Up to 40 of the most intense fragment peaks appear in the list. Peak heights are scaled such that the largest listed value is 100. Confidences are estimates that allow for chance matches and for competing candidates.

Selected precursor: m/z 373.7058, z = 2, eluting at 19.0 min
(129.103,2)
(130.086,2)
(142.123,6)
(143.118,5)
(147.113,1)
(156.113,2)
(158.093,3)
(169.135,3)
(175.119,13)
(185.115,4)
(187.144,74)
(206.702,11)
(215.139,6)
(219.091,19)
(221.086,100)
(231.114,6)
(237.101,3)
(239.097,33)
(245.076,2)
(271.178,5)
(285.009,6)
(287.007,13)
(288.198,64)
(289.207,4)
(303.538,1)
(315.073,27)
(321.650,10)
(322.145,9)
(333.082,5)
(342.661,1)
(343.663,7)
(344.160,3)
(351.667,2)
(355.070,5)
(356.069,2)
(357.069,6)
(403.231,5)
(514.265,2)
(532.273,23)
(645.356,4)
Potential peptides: unidentified

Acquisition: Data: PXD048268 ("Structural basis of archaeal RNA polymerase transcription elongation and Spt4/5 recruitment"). Sample: Pyrococcus furiosus. Protease for the digest: trypsin. Spectrometer: Q Exactive HF.